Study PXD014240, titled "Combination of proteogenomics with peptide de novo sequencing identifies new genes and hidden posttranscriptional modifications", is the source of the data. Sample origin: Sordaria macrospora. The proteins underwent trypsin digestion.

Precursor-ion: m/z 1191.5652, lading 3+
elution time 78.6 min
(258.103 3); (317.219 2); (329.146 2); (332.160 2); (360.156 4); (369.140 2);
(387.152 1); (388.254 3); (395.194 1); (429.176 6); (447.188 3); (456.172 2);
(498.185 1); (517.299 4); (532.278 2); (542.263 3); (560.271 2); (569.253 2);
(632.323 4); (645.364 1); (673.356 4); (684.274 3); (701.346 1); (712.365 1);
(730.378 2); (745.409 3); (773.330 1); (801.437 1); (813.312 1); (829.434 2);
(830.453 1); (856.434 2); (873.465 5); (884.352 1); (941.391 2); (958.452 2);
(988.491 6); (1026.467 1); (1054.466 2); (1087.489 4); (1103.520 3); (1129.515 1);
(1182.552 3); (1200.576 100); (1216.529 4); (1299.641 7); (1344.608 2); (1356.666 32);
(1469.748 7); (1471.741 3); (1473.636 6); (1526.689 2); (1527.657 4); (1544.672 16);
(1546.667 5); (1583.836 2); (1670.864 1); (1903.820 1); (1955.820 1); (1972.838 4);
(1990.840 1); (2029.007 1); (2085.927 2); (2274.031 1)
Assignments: 317.219 -> y3+ +GLK, 388.254 -> y4+ +A, 517.299 -> y5+ +E, 632.323 -> y6+ +D, 745.409 -> y7+ +L, 873.465 -> y8+ +Q, 988.491 -> y9+ +D, 1103.520 -> y10+ +D, 1200.576 -> y11+ +P, 1299.641 -> y12+ +V, 1356.666 -> y13+ +G, 1469.748 -> y14+ +L, 2029.007 -> y19+, 701.346 -> b7+, 958.452 -> b9+ +QE, 1087.489 -> b10+ +E, 1216.529 -> b11+ +E, 1473.636 -> b13+ +QE, 1544.672 -> b14+ +A, 1903.820 -> b17+ +PDF, 1990.840 -> b18+ +S, 2274.031 -> b21+ +LLG, 856.434 -> y8-NH3+, 1182.552 -> y11-H2O+, 1527.657 -> b14-NH3+, 1972.838 -> b18-H2O+, 2085.927 -> b19-H2O+, 329.146 -> int. QEA, 360.156 -> int. PDF, 369.140 -> int. EQE-H2O, 387.152 -> int. EQE, 447.188 -> int. PDFS, 456.172 -> int. PDDQ, 560.271 -> int. PDFSL, 569.253 -> int. PDDQL, 673.356 -> int. PDFSLL
Possible identities:
  TKDLGGEQEEEQEAPDFSLLGVPDDQLDEAGLK (0.99)
Modifications: none
Chemical formula: C152H238N38O61
Calculated mass: 3571.6690 Da
Error: +1.3 ppm
Species: Sordaria macrospora
Precursor neutral mass: 3571.674 Da
Order not shown by the fragments: T1-E7, Q8-E9, Q12-E13, P15-F17, G31-K33